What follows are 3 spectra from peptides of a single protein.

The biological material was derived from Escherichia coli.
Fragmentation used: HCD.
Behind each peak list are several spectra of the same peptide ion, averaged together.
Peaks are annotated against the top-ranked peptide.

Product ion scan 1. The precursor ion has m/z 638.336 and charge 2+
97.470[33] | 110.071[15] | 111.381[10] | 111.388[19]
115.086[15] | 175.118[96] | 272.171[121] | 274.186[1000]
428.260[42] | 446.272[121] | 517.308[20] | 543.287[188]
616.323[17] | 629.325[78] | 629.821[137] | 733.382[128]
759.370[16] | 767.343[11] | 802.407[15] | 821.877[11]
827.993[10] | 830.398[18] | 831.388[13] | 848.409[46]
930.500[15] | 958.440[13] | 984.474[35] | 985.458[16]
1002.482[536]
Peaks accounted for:
mz,ion
274.186,y2
1002.482,b9
543.287,b5
629.821,parent-NH3++
733.382,y6
175.118,y1
629.325,parent-H2O++
848.409,y7
428.260,b4
984.474,b9-H2O
517.308,y4
830.398,y7-H2O
985.458,b9-NH3
831.388,y7-NH3
Sequence: ITGRN[Deamidated]SEKDVR
Confidence: 99%

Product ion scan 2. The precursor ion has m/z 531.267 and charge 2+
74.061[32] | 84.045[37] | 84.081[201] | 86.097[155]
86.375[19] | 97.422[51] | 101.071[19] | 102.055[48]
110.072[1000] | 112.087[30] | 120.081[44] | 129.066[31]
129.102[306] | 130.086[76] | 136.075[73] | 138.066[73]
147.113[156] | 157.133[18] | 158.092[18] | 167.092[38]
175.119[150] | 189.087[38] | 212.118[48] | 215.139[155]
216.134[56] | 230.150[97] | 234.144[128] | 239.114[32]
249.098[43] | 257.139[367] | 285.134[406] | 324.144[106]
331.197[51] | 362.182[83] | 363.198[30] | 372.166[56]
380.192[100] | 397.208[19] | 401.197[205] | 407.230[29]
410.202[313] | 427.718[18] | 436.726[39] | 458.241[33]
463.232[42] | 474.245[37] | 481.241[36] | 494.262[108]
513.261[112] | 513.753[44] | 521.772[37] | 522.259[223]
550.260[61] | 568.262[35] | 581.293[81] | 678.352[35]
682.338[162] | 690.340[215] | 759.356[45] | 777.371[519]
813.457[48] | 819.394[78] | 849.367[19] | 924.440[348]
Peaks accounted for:
mz,ion
110.072,Imm-H
410.202,y7++
129.102,y1-H2O
522.259,parent-H2O++
401.197,y7-H2O++
84.081,Imm-K-NH3
682.338,y6
147.113,y1
86.097,Imm-L/I
215.139,a2
234.144,y2
494.262,y4
380.192,b3
362.182,b3-H2O
581.293,y5
819.394,y7
130.086,y1-NH3
136.075,Imm-Y
550.260,b5-H2O
216.134,y2-H2O
102.055,a1
463.232,b4-H2O
189.087,int TS
84.045,Imm-E-H2O
481.241,b4
74.061,Imm-T
239.114,int HT
397.208,y3
Sequence: EIHTSPYSK
Confidence: 99%

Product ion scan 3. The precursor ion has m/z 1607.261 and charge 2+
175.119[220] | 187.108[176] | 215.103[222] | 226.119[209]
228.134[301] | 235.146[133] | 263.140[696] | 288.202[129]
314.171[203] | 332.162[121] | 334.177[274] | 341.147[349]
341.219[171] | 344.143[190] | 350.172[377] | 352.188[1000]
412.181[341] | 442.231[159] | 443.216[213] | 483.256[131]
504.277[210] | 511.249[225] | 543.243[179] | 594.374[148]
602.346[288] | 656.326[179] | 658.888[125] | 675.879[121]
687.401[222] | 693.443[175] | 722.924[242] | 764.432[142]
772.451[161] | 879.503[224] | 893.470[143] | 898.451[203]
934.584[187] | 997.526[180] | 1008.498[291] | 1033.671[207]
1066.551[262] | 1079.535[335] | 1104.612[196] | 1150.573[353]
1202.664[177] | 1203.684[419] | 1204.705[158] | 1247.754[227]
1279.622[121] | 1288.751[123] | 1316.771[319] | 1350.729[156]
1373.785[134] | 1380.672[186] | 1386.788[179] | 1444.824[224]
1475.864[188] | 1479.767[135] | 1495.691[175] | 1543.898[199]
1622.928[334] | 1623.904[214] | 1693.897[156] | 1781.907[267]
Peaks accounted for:
mz,ion
1150.573,y10
1079.535,y9
1008.498,y8
215.103,b2
175.119,y1
504.277,y4
898.451,b8
314.171,int IAE
344.143,b3
1380.672,y12
997.526,b9
543.243,b5
656.326,b6
187.108,a2
1495.691,y13
442.231,int EQAL
893.470,y7
764.432,y6
288.202,y2
1279.622,y11
Sequence: DVEQALLEVIAEFGGM[Oxidation]DTEAADEFLSELR
Confidence: 99%

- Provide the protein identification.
  Sulfite reductase [NADPH] flavoprotein alpha-component (cysJ, P38038).

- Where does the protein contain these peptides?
  EIHTSPYSK (225-233), ITGRNSEKDVR (247-257), DVEQALLEVIAEFGGMDTEAADEFLSELR (561-589).

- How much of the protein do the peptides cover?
  49 of 599 residues covered (8%).